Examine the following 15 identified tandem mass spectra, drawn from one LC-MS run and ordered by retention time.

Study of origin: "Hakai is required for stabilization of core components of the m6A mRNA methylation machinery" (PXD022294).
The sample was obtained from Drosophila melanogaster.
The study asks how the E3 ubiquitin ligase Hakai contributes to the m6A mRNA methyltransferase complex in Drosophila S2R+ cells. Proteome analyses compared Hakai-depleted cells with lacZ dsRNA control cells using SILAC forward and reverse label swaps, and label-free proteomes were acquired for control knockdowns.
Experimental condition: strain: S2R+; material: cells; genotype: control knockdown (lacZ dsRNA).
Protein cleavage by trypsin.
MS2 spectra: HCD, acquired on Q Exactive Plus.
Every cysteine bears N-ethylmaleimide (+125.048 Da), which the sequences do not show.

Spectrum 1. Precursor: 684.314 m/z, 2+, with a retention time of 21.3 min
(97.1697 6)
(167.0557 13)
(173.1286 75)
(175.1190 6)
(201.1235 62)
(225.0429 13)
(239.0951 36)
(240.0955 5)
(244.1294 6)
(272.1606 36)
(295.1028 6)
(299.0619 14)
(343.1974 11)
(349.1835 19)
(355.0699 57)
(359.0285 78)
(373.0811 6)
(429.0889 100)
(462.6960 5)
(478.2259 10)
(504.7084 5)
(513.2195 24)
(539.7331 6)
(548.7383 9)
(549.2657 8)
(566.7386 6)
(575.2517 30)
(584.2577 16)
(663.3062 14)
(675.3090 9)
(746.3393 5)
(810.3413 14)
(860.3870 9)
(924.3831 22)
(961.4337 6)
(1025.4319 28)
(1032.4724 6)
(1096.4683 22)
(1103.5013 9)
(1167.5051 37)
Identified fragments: 173.1286 [a2], 175.1190 [y1], 201.1235 [b2], 244.1294 [int AAT], 272.1606 [b3], 343.1974 [b4], 349.1835 [y3], 462.6960 [y8++], 478.2259 [y4], 504.7084 [y9-NH3++], 513.2195 [y9++], 539.7331 [y10-H2O++], 548.7383 [y10++], 549.2657 [y5], 575.2517 [y11-H2O++], 584.2577 [y11++], 663.3062 [y6], 675.3090 [prec-H2O++], 746.3393 [y7-CH4SO], 810.3413 [y7], 860.3870 [y8-CH4SO], 924.3831 [y8], 961.4337 [y9-CH4SO], 1025.4319 [y9], 1032.4724 [y10-CH4SO], 1096.4683 [y10], 1103.5013 [y11-CH4SO], 1167.5051 [y11]
Proposed peptide: TVAATNM[Oxidation]NAESSR
Match confidence: 99%

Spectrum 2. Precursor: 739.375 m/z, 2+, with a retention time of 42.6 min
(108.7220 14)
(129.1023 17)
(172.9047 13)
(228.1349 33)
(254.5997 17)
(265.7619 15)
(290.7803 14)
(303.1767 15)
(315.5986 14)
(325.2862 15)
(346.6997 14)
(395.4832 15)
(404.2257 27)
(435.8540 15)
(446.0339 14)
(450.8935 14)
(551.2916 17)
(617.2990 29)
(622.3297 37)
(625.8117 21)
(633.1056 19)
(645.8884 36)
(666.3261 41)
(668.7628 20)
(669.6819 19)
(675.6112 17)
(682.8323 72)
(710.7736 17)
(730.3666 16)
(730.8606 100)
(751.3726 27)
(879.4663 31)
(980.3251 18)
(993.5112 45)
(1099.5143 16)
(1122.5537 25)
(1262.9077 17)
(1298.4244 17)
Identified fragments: 228.1349 [b2], 303.1767 [y2], 404.2257 [y3], 551.2916 [y4], 617.2990 [y10-NH3++], 622.3297 [y5], 625.8117 [y10++], 682.8323 [y11++], 730.3666 [prec-H2O++], 730.8606 [prec-NH3++], 751.3726 [y6], 879.4663 [y7], 993.5112 [y8], 1122.5537 [y9]
Proposed peptide: LNQENKEAFTQR
Match confidence: 99%

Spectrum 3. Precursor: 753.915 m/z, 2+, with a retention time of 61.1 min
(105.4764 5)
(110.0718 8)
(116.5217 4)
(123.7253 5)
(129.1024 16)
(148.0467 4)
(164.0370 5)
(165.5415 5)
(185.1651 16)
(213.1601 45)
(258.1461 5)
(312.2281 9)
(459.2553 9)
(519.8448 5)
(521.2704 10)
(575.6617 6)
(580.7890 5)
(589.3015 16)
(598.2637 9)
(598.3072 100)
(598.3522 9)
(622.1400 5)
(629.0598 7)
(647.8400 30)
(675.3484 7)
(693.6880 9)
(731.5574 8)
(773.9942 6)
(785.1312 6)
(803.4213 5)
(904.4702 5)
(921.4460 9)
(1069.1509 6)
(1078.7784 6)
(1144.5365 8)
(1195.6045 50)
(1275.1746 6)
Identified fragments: 110.0718 [H immonium], 129.1024 [y1-H2O], 185.1651 [a2], 213.1601 [b2], 258.1461 [y2-NH3], 312.2281 [b3], 521.2704 [y9++], 589.3015 [y11-H2O++], 598.3072 [y11++], 647.8400 [y12++], 803.4213 [y7], 904.4702 [y8], 1195.6045 [y11]
Proposed peptide: VIVPGHTTEAQVQK
Match confidence: 90%

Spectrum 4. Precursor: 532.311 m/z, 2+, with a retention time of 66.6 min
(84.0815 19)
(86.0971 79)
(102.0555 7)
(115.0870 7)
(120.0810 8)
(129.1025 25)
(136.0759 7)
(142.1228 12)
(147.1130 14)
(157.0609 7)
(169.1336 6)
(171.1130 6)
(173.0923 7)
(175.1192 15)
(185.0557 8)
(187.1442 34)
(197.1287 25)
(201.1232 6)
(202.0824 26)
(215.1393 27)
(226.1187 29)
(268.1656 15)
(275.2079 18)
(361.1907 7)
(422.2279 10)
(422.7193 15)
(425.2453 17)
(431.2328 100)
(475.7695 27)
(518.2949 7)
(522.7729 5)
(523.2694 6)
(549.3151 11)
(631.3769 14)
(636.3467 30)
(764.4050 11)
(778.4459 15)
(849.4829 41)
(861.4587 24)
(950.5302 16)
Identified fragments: 84.0815 [K-NH3 immonium], 86.0971 [L/I immonium], 120.0810 [F immonium], 129.1025 [y1-H2O], 147.1130 [y1], 173.0923 [int TA], 187.1442 [a2], 197.1287 [b2-H2O], 215.1393 [b2], 268.1656 [b3-H2O], 275.2079 [y2], 425.2453 [y7++], 475.7695 [y8++], 518.2949 [y4], 631.3769 [y5], 778.4459 [y6], 849.4829 [y7], 950.5302 [y8]
Proposed peptide: LTAFIQDKK
Match confidence: 99%
Likely co-fragmented peptide: SNPQSGGIFR (2+), giving 175.1192 [y1], 202.0824 [b2], 549.3151 [y5], 636.3467 [y6], 764.4050 [y7], 861.4587 [y8]

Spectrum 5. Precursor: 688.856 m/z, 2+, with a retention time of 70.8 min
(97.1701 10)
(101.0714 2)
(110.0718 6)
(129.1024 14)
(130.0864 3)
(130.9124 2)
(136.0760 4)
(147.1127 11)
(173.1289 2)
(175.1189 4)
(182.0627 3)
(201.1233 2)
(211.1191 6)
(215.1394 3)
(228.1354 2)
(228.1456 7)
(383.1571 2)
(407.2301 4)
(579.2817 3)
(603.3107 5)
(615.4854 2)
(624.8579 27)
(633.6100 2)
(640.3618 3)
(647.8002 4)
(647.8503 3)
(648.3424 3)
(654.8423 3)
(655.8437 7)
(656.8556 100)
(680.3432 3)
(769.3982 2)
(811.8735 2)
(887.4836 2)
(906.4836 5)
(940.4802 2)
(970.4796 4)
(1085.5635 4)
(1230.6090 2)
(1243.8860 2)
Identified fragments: 129.1024 [y1-H2O], 130.0864 [y1-NH3], 147.1127 [y1], 211.1191 [b2-NH3], 228.1456 [b2], 407.2301 [y3], 579.2817 [y5], 656.8556 [prec-CH4SO++], 680.3432 [prec-NH3++], 906.4836 [b9-CH4SO], 970.4796 [b9], 1085.5635 [y10-CH4SO], 1230.6090 [b11]
Proposed peptide: ARPLNM[Oxidation]VGDM[Oxidation]LK
Match confidence: 90%

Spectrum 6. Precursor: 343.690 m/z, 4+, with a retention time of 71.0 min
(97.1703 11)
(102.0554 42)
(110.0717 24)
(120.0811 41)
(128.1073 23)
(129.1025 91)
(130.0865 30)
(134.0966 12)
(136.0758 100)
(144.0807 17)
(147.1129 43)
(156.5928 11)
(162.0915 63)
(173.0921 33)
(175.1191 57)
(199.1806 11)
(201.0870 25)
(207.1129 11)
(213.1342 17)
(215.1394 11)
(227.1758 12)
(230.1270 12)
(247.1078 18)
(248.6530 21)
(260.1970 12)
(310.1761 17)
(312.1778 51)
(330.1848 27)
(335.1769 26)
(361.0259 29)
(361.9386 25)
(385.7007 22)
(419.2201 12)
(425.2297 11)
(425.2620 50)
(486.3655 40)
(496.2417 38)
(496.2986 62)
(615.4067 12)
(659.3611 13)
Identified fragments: 102.0554 [E immonium], 110.0717 [H immonium], 136.0758 [Y immonium], 156.5928 [y2++], 175.1191 [y1], 213.1342 [y3++], 248.6530 [y4++], 312.1778 [y2], 330.1848 [y5++], 385.7007 [y6-H2O++], 425.2620 [y3], 496.2986 [y4], 659.3611 [y5]
Proposed peptide: VKLENEYALHR
Match confidence: 99%

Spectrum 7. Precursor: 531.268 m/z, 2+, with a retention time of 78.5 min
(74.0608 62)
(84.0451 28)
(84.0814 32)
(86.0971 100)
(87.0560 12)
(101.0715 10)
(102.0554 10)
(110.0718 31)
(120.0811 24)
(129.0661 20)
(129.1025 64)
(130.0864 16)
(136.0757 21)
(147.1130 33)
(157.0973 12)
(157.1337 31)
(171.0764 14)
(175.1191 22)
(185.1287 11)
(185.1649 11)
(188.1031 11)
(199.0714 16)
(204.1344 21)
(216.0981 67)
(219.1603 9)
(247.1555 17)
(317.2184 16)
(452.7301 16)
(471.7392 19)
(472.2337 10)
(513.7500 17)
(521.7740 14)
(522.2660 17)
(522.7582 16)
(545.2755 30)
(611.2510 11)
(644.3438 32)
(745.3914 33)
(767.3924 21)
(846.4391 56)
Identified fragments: 74.0608 [a1], 84.0814 [K-NH3 immonium], 86.0971 [L/I immonium], 87.0560 [N immonium], 129.1025 [y1-H2O], 130.0864 [y1-NH3], 147.1130 [y1], 188.1031 [a2], 199.0714 [b2-NH3], 204.1344 [y2], 216.0981 [b2], 317.2184 [y3], 471.7392 [y8-H2O++], 472.2337 [y8-NH3++], 522.2660 [prec-H2O++], 522.7582 [prec-NH3++], 545.2755 [y4], 644.3438 [y5], 745.3914 [y6], 846.4391 [y7]
Proposed peptide: TNTTVCLGK
Match confidence: 99%

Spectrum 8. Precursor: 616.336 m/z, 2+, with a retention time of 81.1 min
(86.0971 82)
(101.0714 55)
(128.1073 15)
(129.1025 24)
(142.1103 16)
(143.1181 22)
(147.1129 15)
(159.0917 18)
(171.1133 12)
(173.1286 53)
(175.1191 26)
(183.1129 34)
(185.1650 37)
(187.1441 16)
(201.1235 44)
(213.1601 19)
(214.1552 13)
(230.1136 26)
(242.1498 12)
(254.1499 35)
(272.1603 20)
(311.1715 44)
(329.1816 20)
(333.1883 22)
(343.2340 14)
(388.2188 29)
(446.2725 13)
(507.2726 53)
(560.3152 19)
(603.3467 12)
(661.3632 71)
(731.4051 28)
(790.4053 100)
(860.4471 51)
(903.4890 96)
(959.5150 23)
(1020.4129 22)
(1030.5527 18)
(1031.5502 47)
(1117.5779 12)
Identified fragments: 86.0971 [L/I immonium], 101.0714 [Q immonium], 173.1286 [a2], 175.1191 [y1], 183.1129 [b2-H2O], 201.1235 [b2], 214.1552 [int QL-CO], 230.1136 [int TQ], 242.1498 [int QL], 254.1499 [int LSA-H2O], 272.1603 [int LSA], 311.1715 [b3-H2O], 329.1816 [b3], 333.1883 [y3], 446.2725 [y4], 507.2726 [y9-H2O++], 560.3152 [y5], 661.3632 [y6], 790.4053 [y7], 903.4890 [y8], 1031.5502 [y9]
Proposed peptide: VTQLETNLSAR
Match confidence: 99%

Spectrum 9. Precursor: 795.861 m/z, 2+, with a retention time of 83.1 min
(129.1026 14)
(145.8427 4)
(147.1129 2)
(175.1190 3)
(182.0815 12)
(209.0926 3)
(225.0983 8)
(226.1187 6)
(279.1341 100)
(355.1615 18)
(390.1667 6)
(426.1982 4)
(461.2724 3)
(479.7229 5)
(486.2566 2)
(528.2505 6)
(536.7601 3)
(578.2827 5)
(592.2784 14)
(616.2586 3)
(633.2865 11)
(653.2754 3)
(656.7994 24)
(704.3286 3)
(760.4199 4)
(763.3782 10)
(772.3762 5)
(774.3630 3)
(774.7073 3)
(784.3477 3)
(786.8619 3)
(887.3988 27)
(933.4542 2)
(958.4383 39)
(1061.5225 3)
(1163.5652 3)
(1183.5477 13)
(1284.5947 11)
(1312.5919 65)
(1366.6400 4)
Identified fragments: 182.0815 [y1], 225.0983 [b2], 226.1187 [int PQ], 279.1341 [y2], 355.1615 [int PQE], 390.1667 [y3-H2O], 426.1982 [int APQE], 479.7229 [b8++], 528.2505 [b9++], 592.2784 [b10++], 616.2586 [y5-NH3], 633.2865 [y5], 656.7994 [b11++], 704.3286 [y6], 772.3762 [b6], 786.8619 [prec-H2O++], 887.3988 [b7], 958.4383 [b8], 1183.5477 [b10], 1284.5947 [a11], 1312.5919 [b11], 1366.6400 [y11]
Proposed peptide: SHYRDLDAPQEPY
Match confidence: 99%

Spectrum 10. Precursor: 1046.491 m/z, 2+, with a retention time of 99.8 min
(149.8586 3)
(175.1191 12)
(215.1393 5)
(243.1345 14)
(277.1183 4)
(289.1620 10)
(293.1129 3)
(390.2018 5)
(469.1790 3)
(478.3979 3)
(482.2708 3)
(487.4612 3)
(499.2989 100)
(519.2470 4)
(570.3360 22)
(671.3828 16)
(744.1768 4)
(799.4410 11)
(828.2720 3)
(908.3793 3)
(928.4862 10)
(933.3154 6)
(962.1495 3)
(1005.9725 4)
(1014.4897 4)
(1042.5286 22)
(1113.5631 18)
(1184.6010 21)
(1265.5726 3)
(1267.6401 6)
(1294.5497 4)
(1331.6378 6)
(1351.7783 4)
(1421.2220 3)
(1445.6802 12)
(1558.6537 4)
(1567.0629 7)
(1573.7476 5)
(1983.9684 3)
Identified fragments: 175.1191 [y1], 215.1393 [a2], 243.1345 [b2], 277.1183 [int EF], 289.1620 [y2], 390.2018 [b3], 482.2708 [y4-NH3], 499.2989 [y4], 519.2470 [b4], 570.3360 [y5], 671.3828 [y6], 799.4410 [y7], 908.3793 [b7], 928.4862 [y8], 1014.4897 [prec-CH4SO++], 1042.5286 [y9], 1113.5631 [y10], 1184.6010 [y11], 1267.6401 [y12-CH4SO], 1331.6378 [y12], 1445.6802 [y13], 1573.7476 [y14]
Proposed peptide: IEFEQNM[Oxidation]AANEQTAPINR
Match confidence: 99%

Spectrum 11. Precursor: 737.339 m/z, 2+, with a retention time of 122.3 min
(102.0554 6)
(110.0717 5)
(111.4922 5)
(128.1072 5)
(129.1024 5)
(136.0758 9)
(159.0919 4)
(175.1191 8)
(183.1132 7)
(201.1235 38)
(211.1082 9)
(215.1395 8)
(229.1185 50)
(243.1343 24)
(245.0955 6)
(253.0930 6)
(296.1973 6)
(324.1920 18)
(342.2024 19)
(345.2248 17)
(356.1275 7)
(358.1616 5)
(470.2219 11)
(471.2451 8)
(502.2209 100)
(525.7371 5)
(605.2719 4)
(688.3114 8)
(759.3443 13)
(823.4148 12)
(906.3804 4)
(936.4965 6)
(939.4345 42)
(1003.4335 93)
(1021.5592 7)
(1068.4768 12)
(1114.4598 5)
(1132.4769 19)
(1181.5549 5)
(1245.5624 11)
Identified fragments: 102.0554 [a1], 175.1191 [y1], 201.1235 [a2], 211.1082 [b2-H2O], 215.1395 [int IE-CO], 229.1185 [b2], 243.1343 [int IE], 245.0955 [int PM[Oxidation]], 324.1920 [b3-H2O], 342.2024 [b3], 345.2248 [y3], 470.2219 [y8-CH4SO++], 471.2451 [b4], 502.2209 [y8++], 688.3114 [y5], 759.3443 [y6], 906.3804 [y7], 939.4345 [y8-CH4SO], 1003.4335 [y8], 1068.4768 [y9-CH4SO], 1114.4598 [y9-H2O], 1132.4769 [y9], 1181.5549 [y10-CH4SO], 1245.5624 [y10]
Proposed peptide: EVIEPM[Oxidation]ACDGLR
Match confidence: 99%

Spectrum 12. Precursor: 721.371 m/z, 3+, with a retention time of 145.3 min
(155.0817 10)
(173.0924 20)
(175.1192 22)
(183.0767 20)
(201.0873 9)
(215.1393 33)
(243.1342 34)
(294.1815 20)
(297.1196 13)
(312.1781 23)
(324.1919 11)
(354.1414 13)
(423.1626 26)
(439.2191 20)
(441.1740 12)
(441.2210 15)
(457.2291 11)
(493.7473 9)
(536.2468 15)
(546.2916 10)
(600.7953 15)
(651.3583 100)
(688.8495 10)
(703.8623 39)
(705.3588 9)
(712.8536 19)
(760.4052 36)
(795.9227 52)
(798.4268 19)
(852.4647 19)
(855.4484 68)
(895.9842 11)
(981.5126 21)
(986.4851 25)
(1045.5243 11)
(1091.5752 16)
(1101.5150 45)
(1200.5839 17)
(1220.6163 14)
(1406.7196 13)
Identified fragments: 173.0924 [a2], 183.0767 [b2-H2O], 201.0873 [b2], 294.1815 [y2], 297.1196 [b4-H2O], 354.1414 [b5-H2O], 441.1740 [b6-H2O], 546.2916 [y10++], 703.8623 [y13++], 760.4052 [y14++], 795.9227 [y15++], 852.4647 [y16++], 895.9842 [y17++], 981.5126 [y20++], 1091.5752 [y10], 1220.6163 [y11], 1406.7196 [y13]
Proposed peptide: EAGGGSLAISVEGPSKADIEFK
Match confidence: 90%

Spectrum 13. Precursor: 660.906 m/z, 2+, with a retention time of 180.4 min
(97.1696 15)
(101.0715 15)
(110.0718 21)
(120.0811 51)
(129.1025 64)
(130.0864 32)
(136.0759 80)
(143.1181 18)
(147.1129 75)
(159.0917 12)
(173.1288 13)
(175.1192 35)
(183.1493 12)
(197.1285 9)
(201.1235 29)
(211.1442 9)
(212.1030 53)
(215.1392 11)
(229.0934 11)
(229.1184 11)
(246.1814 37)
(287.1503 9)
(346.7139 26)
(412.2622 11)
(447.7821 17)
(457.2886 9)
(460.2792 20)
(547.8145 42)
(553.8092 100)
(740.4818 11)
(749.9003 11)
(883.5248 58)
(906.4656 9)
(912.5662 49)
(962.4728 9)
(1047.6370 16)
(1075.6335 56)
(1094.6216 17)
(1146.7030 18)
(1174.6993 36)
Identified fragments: 120.0811 [F immonium], 129.1025 [y1-H2O], 130.0864 [y1-NH3], 136.0759 [Y immonium], 147.1129 [y1], 183.1493 [int LP-CO], 197.1285 [int IT-H2O], 211.1442 [int LP], 215.1392 [int IT], 246.1814 [y2], 287.1503 [b2-NH3], 412.2622 [b7-H2O++], 447.7821 [b8-H2O++], 740.4818 [b6], 912.5662 [b8], 1047.6370 [a9], 1075.6335 [b9], 1146.7030 [a10], 1174.6993 [b10]
Proposed peptide: FRLPLITAYVK
Match confidence: 90%

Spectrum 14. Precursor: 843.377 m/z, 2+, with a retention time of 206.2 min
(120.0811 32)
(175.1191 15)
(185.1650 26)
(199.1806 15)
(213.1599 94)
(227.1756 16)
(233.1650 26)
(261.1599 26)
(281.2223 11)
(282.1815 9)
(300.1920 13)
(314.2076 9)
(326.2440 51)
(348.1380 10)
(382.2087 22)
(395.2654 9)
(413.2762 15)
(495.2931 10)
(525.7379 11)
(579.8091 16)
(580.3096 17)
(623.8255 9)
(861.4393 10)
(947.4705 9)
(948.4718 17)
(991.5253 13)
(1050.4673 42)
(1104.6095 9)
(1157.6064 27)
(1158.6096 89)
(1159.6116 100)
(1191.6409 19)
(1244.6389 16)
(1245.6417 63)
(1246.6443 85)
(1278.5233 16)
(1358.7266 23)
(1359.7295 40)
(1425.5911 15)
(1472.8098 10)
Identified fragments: 120.0811 [F immonium], 175.1191 [y1], 233.1650 [a2], 261.1599 [b2], 525.7379 [y8++], 1050.4673 [y8], 1278.5233 [y9], 1425.5911 [y10]
Proposed peptide: FLFCPTQYCASR
Match confidence: 90%
Likely co-fragmented peptide: VLIISPLSTVNNWAR (2+), giving 213.1599 [b2], 326.2440 [b3], 947.4705 [y8], 1157.6064 [y10], 1244.6389 [y11]

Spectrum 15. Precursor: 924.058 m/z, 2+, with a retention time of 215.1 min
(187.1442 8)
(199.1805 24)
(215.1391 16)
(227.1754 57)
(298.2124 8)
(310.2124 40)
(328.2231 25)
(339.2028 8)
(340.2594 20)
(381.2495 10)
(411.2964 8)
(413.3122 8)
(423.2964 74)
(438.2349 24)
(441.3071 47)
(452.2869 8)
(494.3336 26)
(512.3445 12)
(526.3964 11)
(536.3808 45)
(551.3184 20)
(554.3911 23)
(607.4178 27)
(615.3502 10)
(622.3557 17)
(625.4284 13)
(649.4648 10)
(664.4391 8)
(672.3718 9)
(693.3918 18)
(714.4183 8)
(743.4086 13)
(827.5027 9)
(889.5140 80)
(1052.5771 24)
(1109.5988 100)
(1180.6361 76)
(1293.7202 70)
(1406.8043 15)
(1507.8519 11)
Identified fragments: 187.1442 [int LT-CO], 199.1805 [a2], 215.1391 [int LT], 227.1754 [b2], 298.2124 [int ILA], 310.2124 [int LLT-H2O], 328.2231 [int LLT], 339.2028 [int PVAA], 340.2594 [b3], 413.3122 [a4], 423.2964 [b4-H2O], 438.2349 [y3], 441.3071 [b4], 452.2869 [int PVAAL], 526.3964 [a5], 536.3808 [b5-H2O], 551.3184 [y4], 554.3911 [b5], 615.3502 [int PVAALY], 622.3557 [y5], 649.4648 [b6-H2O], 693.3918 [y6], 889.5140 [y8], 1052.5771 [y9], 1109.5988 [y10], 1180.6361 [y11], 1293.7202 [y12], 1406.8043 [y13], 1507.8519 [y14]
Proposed peptide: LLLTILAGYPVAALYQK
Match confidence: 99%